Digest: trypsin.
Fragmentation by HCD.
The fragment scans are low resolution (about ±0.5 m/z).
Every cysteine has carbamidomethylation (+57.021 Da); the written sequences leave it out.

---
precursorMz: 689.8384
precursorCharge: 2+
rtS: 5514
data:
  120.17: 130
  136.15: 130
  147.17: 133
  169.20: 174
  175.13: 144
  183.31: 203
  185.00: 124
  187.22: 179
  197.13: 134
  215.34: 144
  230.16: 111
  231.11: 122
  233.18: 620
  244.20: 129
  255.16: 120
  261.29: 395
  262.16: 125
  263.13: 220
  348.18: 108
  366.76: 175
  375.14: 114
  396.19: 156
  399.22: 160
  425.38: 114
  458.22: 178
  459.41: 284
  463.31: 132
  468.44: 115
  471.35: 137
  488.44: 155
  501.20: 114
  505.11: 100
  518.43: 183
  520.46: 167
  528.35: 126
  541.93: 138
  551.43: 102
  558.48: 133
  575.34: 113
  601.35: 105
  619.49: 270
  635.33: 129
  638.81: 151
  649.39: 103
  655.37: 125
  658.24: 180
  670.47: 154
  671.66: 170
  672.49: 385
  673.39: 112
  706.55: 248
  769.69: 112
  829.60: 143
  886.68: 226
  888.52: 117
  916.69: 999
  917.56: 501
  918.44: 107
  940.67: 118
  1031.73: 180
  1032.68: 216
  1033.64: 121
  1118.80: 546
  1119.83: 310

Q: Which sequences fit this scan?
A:
1. M(ox)LSDPIADMLTR (high, 99%)

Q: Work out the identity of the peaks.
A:
| m/z | ion |
|---|---|
| 120.17 | a1+ |
| 233.18 | a2+ |
| 261.29 | b2+ |
| 348.18 | b3+ |
| 463.31 | b4+ |
| 520.46 | y4+ |
| 706.55 | y6+ |
| 916.69 | y8+ |
| 917.56 | y8+ isotope |
| 1031.73 | y9+ |
| 1118.80 | y10+ |
| 1119.83 | y10+ isotope |

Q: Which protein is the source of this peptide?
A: Small ribosomal subunit protein uS8 (rpsH, Q9RSL4), residues 1 to 12.

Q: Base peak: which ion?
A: The ion observed at m/z 916.69 is y8+. It represents the last 8 residues (PIADMLTR), charge 1+.

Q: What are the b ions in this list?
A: b2, b3 and b4.

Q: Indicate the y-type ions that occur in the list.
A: y4, y6, y8, y9 and y10.